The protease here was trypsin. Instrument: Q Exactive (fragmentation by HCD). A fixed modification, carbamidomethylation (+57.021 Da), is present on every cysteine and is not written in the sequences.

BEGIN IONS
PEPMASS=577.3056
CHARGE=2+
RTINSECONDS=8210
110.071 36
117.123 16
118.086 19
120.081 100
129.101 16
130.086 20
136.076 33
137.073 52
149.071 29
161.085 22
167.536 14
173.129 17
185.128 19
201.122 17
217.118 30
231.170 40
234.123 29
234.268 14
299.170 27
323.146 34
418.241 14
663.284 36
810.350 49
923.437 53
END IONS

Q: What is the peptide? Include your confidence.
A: NAHPNEFLLV
Match confidence: 99%

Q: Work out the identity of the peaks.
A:
* 118.09 = y1
* 231.17 = y2
* 323.15 = b3
* 663.28 = b6
* 810.35 = b7
* 923.44 = b8
* 110.07 = imm. H
* 120.08 = imm. F

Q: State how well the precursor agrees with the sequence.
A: Compared with the calculated m/z (577.3037), the error amounts to +3.4 ppm.

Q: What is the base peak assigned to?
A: m/z 120.081 is labelled imm. F, which refers to the immonium ion of phenylalanine.

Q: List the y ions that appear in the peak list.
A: y1 and y2.

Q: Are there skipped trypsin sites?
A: No site was missed.